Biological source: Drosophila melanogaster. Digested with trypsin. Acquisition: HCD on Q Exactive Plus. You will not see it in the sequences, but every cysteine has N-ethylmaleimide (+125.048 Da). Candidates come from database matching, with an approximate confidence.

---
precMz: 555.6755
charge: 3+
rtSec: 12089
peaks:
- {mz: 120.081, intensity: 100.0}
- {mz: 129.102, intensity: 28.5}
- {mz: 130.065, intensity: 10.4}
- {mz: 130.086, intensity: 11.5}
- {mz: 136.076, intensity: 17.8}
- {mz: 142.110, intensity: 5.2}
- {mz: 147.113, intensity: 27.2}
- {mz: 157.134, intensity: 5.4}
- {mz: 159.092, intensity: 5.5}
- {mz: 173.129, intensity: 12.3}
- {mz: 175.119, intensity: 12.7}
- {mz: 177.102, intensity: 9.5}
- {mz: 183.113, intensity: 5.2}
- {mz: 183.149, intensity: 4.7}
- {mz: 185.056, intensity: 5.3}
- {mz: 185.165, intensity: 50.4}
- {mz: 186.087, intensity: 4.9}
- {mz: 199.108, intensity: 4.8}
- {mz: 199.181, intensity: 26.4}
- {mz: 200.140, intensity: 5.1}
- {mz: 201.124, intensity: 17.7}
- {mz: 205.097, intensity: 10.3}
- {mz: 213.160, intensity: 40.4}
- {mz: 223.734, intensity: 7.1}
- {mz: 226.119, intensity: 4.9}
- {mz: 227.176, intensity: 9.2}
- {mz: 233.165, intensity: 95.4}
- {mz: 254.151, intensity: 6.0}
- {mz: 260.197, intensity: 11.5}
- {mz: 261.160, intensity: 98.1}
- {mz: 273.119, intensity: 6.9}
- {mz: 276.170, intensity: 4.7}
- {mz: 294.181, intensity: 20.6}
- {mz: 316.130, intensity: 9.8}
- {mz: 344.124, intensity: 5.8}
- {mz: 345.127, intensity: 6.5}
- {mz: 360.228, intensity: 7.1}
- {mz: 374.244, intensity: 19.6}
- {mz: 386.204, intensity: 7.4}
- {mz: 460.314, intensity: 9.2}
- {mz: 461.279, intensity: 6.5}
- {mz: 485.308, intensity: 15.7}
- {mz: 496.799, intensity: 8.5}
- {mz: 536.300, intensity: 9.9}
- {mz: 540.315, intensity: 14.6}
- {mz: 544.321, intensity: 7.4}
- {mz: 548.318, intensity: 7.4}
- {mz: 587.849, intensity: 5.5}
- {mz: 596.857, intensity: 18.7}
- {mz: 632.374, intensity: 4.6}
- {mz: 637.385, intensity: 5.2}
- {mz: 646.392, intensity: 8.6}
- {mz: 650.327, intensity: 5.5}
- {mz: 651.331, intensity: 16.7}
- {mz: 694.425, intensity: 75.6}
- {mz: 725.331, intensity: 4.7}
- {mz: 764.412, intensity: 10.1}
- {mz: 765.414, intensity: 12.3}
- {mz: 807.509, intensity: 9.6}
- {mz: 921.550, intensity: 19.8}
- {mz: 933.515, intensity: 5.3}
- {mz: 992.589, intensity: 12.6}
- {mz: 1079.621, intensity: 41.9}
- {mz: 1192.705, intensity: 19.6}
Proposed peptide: LFIVLSANLPHSILK
Confidence in the match: very strong
Other candidates: none close
Molecular formula: C80H133N19O19; Precursor mass error: +1.3 ppm; Cleavages seen: 11 of 14; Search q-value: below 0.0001; Source protein: RE70333p (cg1316, Q9VZE4); Organism: Drosophila melanogaster; Observed mass: 1664.005 Da; Order not shown by the fragments: L1-F2, P10-H11, S12-I13
Peak assignments:
147.11: y1
260.20: y2
460.31: y4
694.43: y6
807.51: y7
921.55: y8
461.28: y8(2+)
992.59: y9
496.80: y9(2+)
1079.62: y10
540.32: y10(2+)
1192.71: y11
596.86: y11(2+)
646.39: y12(2+)
261.16: b2
374.24: b3
129.10: y1-H2O
130.09: y1-NH3
587.85: y11-H2O(2+)
637.39: y12-H2O(2+)
233.17: a2
173.13: int LS-CO
183.11: int LS-H2O
185.17: int IV-CO
186.09: int AN
199.18: int IL-CO
201.12: int LS
213.16: int IV
227.18: int IL
273.12: int SAN
360.23: int FIV
386.20: int LSAN
548.32: int PHSIL
120.08: Imm-F